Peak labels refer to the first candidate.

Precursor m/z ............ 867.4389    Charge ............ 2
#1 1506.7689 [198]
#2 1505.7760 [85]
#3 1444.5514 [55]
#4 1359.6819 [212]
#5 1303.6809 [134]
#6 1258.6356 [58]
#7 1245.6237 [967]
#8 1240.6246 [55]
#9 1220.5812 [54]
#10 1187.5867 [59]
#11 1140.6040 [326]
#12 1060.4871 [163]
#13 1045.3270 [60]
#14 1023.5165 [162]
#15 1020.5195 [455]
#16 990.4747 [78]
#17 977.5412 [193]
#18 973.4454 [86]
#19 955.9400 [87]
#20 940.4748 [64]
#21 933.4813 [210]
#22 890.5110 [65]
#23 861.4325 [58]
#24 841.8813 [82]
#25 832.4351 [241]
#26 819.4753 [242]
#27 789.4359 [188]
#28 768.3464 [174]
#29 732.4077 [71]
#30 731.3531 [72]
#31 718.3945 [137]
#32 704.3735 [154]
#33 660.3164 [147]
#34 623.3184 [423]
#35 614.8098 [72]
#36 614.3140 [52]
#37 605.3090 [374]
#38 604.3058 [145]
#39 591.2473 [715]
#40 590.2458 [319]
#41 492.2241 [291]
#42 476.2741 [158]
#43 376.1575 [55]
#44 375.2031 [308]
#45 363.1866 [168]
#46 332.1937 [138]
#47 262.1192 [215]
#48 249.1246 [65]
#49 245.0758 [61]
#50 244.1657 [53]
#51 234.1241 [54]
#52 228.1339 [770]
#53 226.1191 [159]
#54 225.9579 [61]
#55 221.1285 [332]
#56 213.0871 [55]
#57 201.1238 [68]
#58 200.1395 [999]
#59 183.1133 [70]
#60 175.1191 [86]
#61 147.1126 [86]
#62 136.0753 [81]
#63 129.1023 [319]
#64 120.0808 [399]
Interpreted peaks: y1 +K = 147.1126 | y3 +GQ = 332.1937 | y4 +C[Carbamidomethyl] = 492.2241 | y5 +L = 605.3090 | y6 +V = 704.3735 | y8 +GA = 832.4351 | y9 +T = 933.4813 | y10 +S = 1020.5195 | y12 +PQ = 1245.6237 | y12++ = 623.3184 | y13 +N = 1359.6819 | b2 +NI = 228.1339 | b3 +F = 375.2031 | y1-H2O = 129.1023 | y12-H2O++ = 614.3140 | y12-NH3++ = 614.8098 | a2 = 200.1395 | internal-PQ = 226.1191 | internal-FN-CO = 234.1241 | internal-FN = 262.1192 | immonium F = 120.0808
Candidate: NIFNPQSTGAVLC[Carbamidomethyl]GQK
Certainty: confident
Mods: carbamidomethylation on C13; Elemental formula: C74H120N22O24S; Monoisotopic mass: 1732.8567 Da; Mass error: +3.8 ppm; Bonds covered: 11 of 15; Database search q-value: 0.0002; From protein: FAD-binding FR-type domain-containing protein (LOC101262213, A0A3Q7GAU9); Residues: 263-278; Neutral mass: 1732.863 Da

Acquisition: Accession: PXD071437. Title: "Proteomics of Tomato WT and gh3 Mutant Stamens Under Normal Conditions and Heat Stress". Sample species: Solanum lycopersicum. Experimental condition: strain: Micro-Tom; material: stamens from 10 mm floral buds. Digestion was done with trypsin. Spectrometer: Q Exactive.